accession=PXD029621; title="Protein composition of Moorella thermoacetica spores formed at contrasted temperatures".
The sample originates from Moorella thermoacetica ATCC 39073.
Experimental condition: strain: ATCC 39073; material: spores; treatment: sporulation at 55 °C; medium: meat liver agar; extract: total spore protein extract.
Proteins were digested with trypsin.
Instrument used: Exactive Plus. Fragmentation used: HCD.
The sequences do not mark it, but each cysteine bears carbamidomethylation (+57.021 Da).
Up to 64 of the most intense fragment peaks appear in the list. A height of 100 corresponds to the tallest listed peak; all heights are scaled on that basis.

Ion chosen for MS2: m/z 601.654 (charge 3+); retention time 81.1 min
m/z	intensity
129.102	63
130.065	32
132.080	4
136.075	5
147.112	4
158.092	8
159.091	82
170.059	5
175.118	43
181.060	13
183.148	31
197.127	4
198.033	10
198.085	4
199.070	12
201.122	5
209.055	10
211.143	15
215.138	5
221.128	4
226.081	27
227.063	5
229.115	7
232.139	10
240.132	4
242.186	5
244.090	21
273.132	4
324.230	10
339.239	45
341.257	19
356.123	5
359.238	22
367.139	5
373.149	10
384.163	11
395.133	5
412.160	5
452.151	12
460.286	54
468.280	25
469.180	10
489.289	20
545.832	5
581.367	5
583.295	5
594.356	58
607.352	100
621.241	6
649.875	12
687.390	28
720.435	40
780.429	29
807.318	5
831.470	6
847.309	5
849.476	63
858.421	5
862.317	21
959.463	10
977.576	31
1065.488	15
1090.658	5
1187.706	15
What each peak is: y5 (607.352), Imm-W (159.091), y7 (849.476), y10²⁺ (594.356), y4 (460.286), internal PLK (339.239), y1 (175.118), y6 (720.435), y8 (977.576), internal PL-CO (183.148), y13²⁺ (780.429), y12²⁺ (687.390), b2-H2O (226.081), internal EPLK (468.280), y3 (359.238), b2 (244.090), y8²⁺ (489.289), b9-H2O (1065.488), internal PL (211.143), y10 (1187.706), y11-H2O²⁺ (649.875), internal WGE (373.149), b4-H2O (469.180), y1-NH3 (158.092), y7-H2O (831.470), internal LK (242.186), b3-H2O (412.160), y9 (1090.658), internal PLKEI (581.367), b2-NH3 (227.063), y9²⁺ (545.832)
Possible peptides:
  ENWGEPLKEIFTALR: 99%
Mods: none | Theoretical neutral mass: 1801.9363 Da | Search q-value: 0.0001 | Neutral mass: 1801.940 Da